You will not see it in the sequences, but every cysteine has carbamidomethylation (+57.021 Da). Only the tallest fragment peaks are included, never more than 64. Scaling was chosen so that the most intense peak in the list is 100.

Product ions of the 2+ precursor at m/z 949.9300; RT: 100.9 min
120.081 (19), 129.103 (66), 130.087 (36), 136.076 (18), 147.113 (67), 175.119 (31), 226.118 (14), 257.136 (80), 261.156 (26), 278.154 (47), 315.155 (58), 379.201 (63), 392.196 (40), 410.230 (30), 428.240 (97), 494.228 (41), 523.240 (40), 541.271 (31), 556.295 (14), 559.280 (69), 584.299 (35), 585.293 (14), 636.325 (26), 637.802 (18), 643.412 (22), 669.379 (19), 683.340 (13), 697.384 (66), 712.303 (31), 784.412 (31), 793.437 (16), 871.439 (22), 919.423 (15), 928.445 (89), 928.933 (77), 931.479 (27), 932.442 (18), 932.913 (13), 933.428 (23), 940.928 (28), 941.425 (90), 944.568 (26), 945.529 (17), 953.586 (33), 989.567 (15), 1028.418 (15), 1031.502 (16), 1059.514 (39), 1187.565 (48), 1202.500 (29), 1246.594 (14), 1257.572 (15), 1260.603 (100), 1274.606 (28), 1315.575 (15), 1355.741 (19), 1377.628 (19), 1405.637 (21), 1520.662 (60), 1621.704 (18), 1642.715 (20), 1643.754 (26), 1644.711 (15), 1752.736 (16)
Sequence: (carb)-GRPMVISSGMQSMDTMK, secure, 99%
Chemical formula: C75H131N23O26S4 | Bond coverage: 12 of 16 | Organism: Homo sapiens
Peak assignments: 129.103 y1-H2O; 130.087 y1-NH3; 147.113 y1; 257.136 b2; 278.154 y2; 379.201 y3; 494.228 y4; 584.299 b5; 585.293 b11-H2O++; 637.802 b12++; 697.384 b6; 712.303 y6; 784.412 b7; 871.439 b8; 940.928 precursor-H2O++; 941.425 precursor-NH3++; 1028.418 y9; 1059.514 b10; 1187.565 b11; 1202.500 y11; 1257.572 b12-NH3; 1274.606 b12; 1315.575 y12; 1405.637 b13; 1520.662 b14; 1621.704 b15; 1642.715 y15; 1752.736 b16

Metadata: Species: Homo sapiens. Sample details: run type: fraction series; strain: HEK293; material: cells; dose: 250 µg peptide; fraction: 05. Proteins were proteolysed with trypsin. MS2 fragmentation method: HCD.